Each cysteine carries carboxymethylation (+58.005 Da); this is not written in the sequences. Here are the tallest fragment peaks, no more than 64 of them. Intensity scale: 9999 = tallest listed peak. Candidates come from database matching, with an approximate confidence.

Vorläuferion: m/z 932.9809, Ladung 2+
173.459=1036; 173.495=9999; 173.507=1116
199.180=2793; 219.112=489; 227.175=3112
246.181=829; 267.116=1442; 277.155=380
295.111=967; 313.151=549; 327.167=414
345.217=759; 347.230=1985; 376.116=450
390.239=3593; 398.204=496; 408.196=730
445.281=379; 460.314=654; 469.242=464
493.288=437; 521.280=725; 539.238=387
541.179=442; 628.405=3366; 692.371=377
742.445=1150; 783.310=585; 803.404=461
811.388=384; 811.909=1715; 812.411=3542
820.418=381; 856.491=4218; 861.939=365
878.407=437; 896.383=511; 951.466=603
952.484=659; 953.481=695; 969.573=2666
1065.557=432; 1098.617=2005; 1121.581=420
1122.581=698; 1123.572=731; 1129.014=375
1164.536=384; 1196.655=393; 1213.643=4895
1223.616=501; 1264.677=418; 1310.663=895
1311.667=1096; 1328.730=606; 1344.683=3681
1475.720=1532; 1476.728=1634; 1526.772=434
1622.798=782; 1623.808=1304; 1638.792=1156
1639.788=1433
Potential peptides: {"ILYMMDEINNPALTVK": 0.99}
PTMs: none | Monoisotopic mass: 1863.9474 Da | Explained intensity: 58% | Bond coverage: 12 of 15 | Measured neutral mass: 1863.947 Da
Ions assigned:
ion	m/z
a(2)	199.180
b(2)	227.175
y(2)	246.181
internal-YM-CO	267.116
internal-LY	277.155
internal-YM	295.111
y(3)	347.230
internal-MDE	376.116
b(3)	390.239
internal-LYM	408.196
y(4)	460.314
a(4)	493.288
b(4)	521.280
internal-LYMM	539.238
internal-YMMD	541.179
y(6)	628.405
y(7)	742.445
y(14)-NH3^2	811.388
y(8)	856.491
b(7)	896.383
y(9)	969.573
y(10)	1098.617
y(11)	1213.643
y(12)	1344.683
y(13)	1475.720
y(13)+i	1476.728
y(14)	1638.792
y(14)+i	1639.788

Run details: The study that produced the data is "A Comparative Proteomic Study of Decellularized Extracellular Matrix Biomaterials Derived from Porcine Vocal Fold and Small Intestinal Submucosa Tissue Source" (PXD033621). Sample organism: Sus scrofa. Peptides were generated by digestion with trypsin. Acquisition was done on Orbitrap Fusion.